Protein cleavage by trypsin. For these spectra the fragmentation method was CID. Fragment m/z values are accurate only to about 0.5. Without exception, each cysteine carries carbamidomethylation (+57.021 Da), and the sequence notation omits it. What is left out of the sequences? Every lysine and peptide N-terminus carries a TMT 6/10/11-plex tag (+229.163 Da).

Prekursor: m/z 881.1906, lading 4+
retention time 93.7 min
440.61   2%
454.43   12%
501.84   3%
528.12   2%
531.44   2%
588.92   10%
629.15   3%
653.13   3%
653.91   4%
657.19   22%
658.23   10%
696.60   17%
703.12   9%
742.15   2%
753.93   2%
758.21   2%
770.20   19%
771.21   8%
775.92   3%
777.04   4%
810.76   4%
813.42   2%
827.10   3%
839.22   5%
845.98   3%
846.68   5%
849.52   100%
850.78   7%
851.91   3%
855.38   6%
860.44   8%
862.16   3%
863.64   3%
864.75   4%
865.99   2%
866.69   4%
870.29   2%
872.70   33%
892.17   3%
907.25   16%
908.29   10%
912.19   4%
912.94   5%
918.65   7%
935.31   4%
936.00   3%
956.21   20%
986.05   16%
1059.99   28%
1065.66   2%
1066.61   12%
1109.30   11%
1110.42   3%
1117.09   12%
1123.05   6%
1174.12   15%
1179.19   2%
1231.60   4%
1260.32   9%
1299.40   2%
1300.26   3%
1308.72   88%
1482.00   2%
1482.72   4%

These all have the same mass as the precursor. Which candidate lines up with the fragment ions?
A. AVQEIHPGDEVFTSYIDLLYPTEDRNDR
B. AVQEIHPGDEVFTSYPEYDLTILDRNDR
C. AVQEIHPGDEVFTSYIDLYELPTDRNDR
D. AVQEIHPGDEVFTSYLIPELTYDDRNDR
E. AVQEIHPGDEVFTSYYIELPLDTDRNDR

The answer is AVQEIHPGDEVFTSYIDLLYPTEDRNDR, option A.

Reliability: 99%
Explained peaks: y11 2+ 696.60, y15 2+ 935.31, y16 2+ 986.05, y17 2+ 1059.99, y18 2+ 1109.30, y22 3+ 872.70, b3 528.12, b4 657.19, b5 770.20, b6 907.25, b6 2+ 454.43, b10 2+ 653.13, b11 2+ 703.12, b14 2+ 870.29, b19 2+ 1179.19, b9 2+ or y14-H2O 3+ 588.92, b20 2+ or y10-H2O 1260.32, b4 M+1 658.23, b5 M+1 771.21, b6 M+1 908.29